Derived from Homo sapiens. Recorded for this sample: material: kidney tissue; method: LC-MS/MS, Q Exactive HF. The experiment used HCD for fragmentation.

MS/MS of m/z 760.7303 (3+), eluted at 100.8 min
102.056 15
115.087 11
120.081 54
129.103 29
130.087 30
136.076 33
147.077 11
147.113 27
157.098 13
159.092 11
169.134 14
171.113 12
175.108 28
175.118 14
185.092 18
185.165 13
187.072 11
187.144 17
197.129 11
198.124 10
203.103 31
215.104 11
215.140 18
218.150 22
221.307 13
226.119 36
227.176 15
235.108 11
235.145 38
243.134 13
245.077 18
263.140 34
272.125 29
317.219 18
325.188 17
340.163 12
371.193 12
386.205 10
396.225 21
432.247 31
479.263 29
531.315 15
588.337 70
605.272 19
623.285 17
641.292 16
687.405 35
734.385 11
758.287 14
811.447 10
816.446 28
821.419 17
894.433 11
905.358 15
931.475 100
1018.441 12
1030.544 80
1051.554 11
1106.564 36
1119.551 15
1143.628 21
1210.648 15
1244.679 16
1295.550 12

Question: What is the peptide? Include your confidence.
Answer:
* TTSFGFPVGAATLVDEVGVDVAK (almost certain)

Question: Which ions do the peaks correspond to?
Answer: 102.056 E immonium, 120.081 F immonium, 129.103 y1-H2O, 130.087 y1-NH3, 147.113 y1, 157.098 internal VG, 169.134 internal PV-CO, 171.113 internal VA, 175.108 a2, 185.092 b2-H2O, 187.144 internal TL-CO, 197.129 internal PV, 203.103 b2, 215.104 internal VD, 215.140 internal TL, 218.150 y2, 235.108 internal SF, 245.077 internal DE, 272.125 b3-H2O, 317.219 y3, 325.188 internal PVGA, 371.193 internal VGVD, 396.225 internal PVGAA, 432.247 y4, 531.315 y5, 588.337 y6, 623.285 b6-H2O, 641.292 b6, 687.405 y7, 811.447 y17-H2O 2+, 816.446 y8, 894.433 b9, 931.475 y9, 1030.544 y10, 1119.551 b12-H2O, 1143.628 y11, 1244.679 y12

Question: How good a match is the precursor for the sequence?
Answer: The m/z should be 760.7301 in theory, so the error is +0.2 ppm.